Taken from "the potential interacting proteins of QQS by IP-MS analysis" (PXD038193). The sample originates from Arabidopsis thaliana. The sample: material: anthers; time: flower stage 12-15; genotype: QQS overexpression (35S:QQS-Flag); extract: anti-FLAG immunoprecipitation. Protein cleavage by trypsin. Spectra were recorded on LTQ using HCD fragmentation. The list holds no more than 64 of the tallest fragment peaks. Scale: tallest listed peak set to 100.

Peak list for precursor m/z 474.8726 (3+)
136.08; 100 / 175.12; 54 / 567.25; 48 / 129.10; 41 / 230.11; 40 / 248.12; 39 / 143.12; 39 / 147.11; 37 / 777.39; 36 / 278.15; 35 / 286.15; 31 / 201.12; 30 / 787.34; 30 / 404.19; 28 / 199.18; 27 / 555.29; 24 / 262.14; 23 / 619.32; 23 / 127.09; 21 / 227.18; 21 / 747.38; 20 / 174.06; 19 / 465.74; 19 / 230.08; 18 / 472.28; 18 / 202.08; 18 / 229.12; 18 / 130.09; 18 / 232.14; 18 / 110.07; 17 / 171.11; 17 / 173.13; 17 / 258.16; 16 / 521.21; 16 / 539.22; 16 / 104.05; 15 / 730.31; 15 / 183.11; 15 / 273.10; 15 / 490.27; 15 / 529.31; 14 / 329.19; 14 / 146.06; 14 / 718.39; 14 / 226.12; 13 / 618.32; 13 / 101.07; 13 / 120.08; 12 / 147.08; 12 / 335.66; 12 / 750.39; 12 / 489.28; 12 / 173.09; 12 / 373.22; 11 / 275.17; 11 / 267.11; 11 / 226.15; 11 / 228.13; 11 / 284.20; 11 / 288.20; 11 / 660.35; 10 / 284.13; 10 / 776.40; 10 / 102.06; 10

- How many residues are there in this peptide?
  The peptide has 12 residues.

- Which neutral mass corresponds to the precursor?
  Using (m/z − 1.00728) × 3, the mass is 1421.596 Da.

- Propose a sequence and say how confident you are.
  EHGNTPGYYD(cam)GR 90%

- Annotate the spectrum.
  102.06 -> a1 | 110.07 -> imm(H) | 136.08 -> imm(Y) | 175.12 -> y1 | 232.14 -> y2 | 267.11 -> b2 | 284.13 -> y4^2 | 404.19 -> y3 | 521.21 -> b5-H2O | 539.22 -> b5 | 567.25 -> y4 | 730.31 -> y5 | 787.34 -> y6

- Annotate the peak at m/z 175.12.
  Peak at m/z 175.12, assigned y1: the last residue (R), charge 1+.

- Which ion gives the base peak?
  m/z 136.08 is assigned as imm(Y), that is, the immonium ion of tyrosine.

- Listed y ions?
  y1, y2, y3, y4, y5 and y6.